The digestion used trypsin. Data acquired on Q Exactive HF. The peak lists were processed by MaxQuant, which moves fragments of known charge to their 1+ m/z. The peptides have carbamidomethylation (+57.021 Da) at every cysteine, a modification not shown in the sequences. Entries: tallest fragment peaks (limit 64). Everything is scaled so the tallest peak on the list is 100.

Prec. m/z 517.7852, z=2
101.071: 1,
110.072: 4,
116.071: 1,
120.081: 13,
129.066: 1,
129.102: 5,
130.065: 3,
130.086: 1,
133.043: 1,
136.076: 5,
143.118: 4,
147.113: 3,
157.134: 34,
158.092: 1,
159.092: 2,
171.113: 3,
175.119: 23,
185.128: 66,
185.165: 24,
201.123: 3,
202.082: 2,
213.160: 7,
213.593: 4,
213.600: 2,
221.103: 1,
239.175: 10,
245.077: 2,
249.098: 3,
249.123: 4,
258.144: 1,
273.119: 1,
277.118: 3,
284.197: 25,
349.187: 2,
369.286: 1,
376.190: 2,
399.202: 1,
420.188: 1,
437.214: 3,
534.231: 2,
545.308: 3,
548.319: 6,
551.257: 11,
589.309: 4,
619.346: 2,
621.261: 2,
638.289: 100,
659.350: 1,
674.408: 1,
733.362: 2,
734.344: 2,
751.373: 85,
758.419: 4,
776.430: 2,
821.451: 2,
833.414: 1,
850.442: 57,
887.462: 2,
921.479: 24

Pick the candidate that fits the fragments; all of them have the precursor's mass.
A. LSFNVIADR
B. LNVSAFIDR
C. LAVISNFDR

Answer: C
The b and y ions that match come to 3 for A, 2 for B and 10 for C.

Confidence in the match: 99%
Matched peaks: imm. F 120.081 | AV-CO internal 143.118 | a2 157.134 | y1-NH3 158.092 | AV internal 171.113 | y1 175.119 | b2 185.128 | VI-CO internal 185.165 | IS internal 201.123 | SN internal 202.082 | VI internal 213.160 | y2-NH3 273.119 | b3 284.197 | y6²⁺ 376.190 | y3-NH3 420.188 | y3 437.214 | y4-NH3 534.231 | y4 551.257 | y5-NH3 621.261 | y5 638.289 | y6-H2O 733.362 | y6-NH3 734.344 | y6 751.373 | y7-NH3 833.414 | y7 850.442 | y8 921.479